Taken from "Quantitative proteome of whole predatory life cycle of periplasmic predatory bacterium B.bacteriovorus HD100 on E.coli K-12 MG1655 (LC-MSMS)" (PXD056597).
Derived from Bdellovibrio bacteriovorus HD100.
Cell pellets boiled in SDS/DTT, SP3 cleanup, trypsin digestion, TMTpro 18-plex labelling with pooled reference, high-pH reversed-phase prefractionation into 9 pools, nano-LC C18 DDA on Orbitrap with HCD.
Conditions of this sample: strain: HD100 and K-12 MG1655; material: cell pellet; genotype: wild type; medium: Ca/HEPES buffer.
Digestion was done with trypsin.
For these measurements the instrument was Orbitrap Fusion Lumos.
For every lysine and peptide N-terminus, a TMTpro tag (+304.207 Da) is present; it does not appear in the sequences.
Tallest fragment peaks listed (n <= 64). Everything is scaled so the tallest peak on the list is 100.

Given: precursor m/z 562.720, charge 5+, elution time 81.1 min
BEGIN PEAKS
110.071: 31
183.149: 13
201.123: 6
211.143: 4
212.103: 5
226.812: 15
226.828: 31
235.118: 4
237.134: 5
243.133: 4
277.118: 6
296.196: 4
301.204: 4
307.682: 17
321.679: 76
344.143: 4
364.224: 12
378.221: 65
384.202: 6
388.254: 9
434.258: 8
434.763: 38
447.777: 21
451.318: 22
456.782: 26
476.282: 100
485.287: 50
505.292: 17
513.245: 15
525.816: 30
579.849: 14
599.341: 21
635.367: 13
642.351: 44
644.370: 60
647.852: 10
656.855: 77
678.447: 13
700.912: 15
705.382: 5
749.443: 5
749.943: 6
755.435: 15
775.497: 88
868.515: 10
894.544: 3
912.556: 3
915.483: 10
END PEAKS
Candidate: EAHIITVEDPIEFVHPNLK
How sure: 99%
Formula: C117[13C]14H207N27[15N]4O36 | Monoisotopic mass: 2808.5671 Da | Matched intensity: 89% | Cleavages seen: 15 of 18 | Organism: Bdellovibrio bacteriovorus
Peak labels: {"y1": 451.318, "y3": 678.447, "y4": 775.497, "y4++": 388.254, "y5": 912.556, "y5++": 456.782, "y7++": 579.849, "y8++": 644.370, "y9++": 700.912, "y10++": 749.443, "b1": 434.258, "b2": 505.292, "b3": 642.351, "b3++": 321.679, "b4": 755.435, "b4++": 378.221, "b5": 868.515, "b5++": 434.763, "b6++": 485.287, "b8++": 599.341, "b9++": 656.855, "b10++": 705.382, "y8-H2O++": 635.367, "b6-H2O++": 476.282, "b7-H2O++": 525.816, "b9-H2O++": 647.852, "internal PI-CO": 183.149, "internal TV": 201.123, "internal PI": 211.143, "internal PN": 212.103, "internal HP": 235.118, "internal VH": 237.134, "internal IE": 243.133, "internal EF": 277.118, "internal VED": 344.143, "internal FVH": 384.202, "internal EFVH": 513.245, "imm(H)": 110.071, "y10++ isotope": 749.943}